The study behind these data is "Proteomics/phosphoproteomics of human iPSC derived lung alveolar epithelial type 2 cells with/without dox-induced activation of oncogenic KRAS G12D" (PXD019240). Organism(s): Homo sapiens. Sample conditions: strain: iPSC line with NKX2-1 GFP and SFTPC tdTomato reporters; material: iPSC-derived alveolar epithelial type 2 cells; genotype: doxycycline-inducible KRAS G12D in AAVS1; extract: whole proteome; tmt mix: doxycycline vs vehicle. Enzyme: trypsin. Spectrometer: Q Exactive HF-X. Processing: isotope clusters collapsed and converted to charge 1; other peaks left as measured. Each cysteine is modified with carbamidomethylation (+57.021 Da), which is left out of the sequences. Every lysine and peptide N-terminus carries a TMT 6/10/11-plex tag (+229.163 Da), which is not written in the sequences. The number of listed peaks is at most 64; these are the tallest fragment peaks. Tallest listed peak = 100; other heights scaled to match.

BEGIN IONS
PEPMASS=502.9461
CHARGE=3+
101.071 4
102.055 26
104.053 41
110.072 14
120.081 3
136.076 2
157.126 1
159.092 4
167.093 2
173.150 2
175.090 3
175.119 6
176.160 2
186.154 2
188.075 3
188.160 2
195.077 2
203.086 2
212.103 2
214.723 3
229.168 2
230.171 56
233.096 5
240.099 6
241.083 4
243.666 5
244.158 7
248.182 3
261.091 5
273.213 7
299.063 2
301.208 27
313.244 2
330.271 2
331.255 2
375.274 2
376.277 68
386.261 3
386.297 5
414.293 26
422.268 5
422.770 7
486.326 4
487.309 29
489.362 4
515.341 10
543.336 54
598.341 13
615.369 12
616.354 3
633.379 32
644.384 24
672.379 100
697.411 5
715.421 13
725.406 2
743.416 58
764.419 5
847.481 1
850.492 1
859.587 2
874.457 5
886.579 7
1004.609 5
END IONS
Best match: ALEEAMEQK
Confidence: 99%
Runners-up: none in contention
Chemical formula: C59[13C]8H113N13[15N]2O21S; Cleavages seen: 7 of 8; Protein: Myosin-9 (MYH9, P35579); Location: 1484-1492; Protein's organism: Homo sapiens; Observed mass: 1505.816 Da
Ion assignments:
672.379  b_4
376.277  y_1
743.416  b_5
230.171  cleaved tag
543.336  b_3
104.053  immonium M
633.379  y_3
487.309  y_2-NH3
301.208  b_1
414.293  b_2
102.055  immonium E
644.384  a_4
715.421  a_5
615.369  y_3-H2O
515.341  a_3
244.158  y_2-NH3^2+
273.213  a_1
874.457  b_6
764.419  y_4
233.096  internal-ME-CO
386.297  a_2
261.091  internal-ME
486.326  y_2-H2O
101.071  immonium Q
175.090  internal-AM-CO
616.354  y_3-NH3
203.086  internal-AM
725.406  b_5-H2O